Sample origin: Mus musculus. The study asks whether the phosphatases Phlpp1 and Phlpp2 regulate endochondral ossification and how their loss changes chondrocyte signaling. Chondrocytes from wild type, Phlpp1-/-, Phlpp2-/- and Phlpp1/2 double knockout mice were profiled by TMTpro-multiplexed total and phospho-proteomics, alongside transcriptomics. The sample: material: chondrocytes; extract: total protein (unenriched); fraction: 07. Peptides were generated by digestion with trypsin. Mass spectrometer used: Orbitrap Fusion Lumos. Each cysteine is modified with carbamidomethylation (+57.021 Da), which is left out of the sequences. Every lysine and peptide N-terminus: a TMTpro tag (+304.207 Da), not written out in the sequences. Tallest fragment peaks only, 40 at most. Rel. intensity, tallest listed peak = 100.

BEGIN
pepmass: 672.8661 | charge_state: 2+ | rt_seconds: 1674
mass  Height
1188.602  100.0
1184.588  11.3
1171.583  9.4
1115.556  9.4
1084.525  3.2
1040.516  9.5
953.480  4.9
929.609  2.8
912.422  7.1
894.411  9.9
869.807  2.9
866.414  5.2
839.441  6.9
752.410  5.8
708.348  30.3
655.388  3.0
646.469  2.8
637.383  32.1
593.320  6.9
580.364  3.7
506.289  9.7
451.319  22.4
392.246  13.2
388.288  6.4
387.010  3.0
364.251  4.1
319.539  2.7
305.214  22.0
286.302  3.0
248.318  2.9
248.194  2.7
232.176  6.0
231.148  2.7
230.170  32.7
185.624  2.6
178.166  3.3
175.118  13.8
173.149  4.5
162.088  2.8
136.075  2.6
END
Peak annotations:
m/z 451.319: y1 +K
m/z 580.364: y2 +E
m/z 637.383: y3 +G
m/z 752.410: y4 +D
m/z 839.441: y5 +S
m/z 953.480: y6 +N
m/z 392.246: b1 +S
m/z 506.289: b2 +N
m/z 593.320: b3 +S
m/z 708.348: b4 +D
m/z 894.411: b6 +GE
m/z 364.251: a1
m/z 866.414: a6
m/z 305.214: whole tag
Best hit: SNSDGEK
Confidence: high, 99%
Theoretical neutral mass: 1343.7178 Da | Error: -0.1 ppm | Share of listed intensity explained: 41% | Stretches of unproven order: none